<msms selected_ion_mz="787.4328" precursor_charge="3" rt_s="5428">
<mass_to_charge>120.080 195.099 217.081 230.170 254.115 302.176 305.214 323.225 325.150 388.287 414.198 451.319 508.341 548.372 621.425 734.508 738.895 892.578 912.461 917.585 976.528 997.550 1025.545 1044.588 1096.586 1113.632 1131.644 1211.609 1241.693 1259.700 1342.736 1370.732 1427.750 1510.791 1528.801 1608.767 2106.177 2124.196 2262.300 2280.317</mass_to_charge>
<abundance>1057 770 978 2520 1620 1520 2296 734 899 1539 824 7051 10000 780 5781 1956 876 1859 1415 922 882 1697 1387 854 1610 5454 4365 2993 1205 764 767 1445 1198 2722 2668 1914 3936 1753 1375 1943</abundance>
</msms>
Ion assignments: 305.214 = cleaved tag, 414.198 = int(NIAD), 451.319 = y1, 508.341 = y2, 621.425 = y3, 734.508 = y4, 892.578 = y6, 912.461 = b5, 997.550 = a6, 1025.545 = b6, 1096.586 = b7, 1113.632 = b8-H3PO4, 1211.609 = b8, 1241.693 = b9-H3PO4, 1370.732 = b10-H3PO4, 1427.750 = b11-H3PO4, 1528.801 = b12-H3PO4, 1608.767 = b12-H2O
Possible peptides:
1. (tmtpro)-GRS(ph)LNIADQEGTLLGK(tmtpro) 99%
Modified residues: a TMTpro tag on the N-terminus, phosphorylation on S3 and a TMTpro tag on K16
Formula: C86[13C]14H173N24[15N]4O34P
Calculated monoisotopic mass: 2359.2758 Da
Precursor mass error: +0.3 ppm
Share of listed intensity explained: 61%
Protein's organism: Mus musculus
Measured neutral mass: 2359.277 Da
Order not fixed by the main ion series: G1-N5, Q9-E10, G11-T12

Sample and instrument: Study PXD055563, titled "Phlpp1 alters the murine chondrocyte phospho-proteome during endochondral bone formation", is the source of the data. Origin (species): Mus musculus. The study asks whether the phosphatases Phlpp1 and Phlpp2 regulate endochondral ossification and how their loss changes chondrocyte signaling. Chondrocytes from wild type, Phlpp1-/-, Phlpp2-/- and Phlpp1/2 double knockout mice were profiled by TMTpro-multiplexed total and phospho-proteomics, alongside transcriptomics. Recorded for this sample: material: chondrocytes; extract: phosphopeptide enriched (Fe-NTA); fraction: 11. Protein cleavage by trypsin. The spectra were recorded on Orbitrap Fusion Lumos.